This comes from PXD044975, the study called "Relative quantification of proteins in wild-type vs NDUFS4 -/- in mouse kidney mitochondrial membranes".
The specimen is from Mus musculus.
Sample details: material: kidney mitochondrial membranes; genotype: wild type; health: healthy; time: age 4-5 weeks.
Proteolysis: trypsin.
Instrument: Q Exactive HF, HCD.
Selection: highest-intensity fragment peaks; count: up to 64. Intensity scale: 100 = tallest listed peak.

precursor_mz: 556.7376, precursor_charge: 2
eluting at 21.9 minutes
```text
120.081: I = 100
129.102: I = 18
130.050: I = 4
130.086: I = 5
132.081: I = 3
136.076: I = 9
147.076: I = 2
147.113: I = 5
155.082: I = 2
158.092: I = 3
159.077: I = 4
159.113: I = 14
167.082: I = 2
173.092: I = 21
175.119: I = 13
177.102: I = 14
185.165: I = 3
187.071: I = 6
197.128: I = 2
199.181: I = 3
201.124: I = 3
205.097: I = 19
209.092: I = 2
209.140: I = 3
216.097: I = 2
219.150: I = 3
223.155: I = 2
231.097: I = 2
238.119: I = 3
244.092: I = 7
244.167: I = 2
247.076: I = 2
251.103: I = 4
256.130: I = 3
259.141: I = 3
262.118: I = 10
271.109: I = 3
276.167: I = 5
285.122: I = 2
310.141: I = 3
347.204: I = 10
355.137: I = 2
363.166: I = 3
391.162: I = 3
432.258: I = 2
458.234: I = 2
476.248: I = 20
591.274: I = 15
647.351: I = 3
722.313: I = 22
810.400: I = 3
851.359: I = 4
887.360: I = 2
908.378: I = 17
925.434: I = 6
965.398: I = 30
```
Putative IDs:
1. FGGEMDEATR 0.99
Modified residues: none | Formula: C45H69N13O18S | Theoretical neutral mass: 1111.4604 Da | Precursor mass error: +0.2 ppm | Intensity explained: 73% | Bonds covered: 9 of 9
Marked peaks: 120.08: imm(F), 155.08: internal AT-H2O, 158.09: y1-NH3, 159.08: internal GE-CO, 173.09: internal AT, 175.12: y1, 177.10: a2, 187.07: internal GE, 205.10: b2, 244.09: internal GGE, 247.08: internal MD, 259.14: y2-NH3, 262.12: b3, 276.17: y2, 347.20: y3, 363.17: a4, 391.16: b4, 458.23: y4-H2O, 476.25: y4, 591.27: y5, 722.31: y6, 851.36: y7, 908.38: y8, 965.40: y9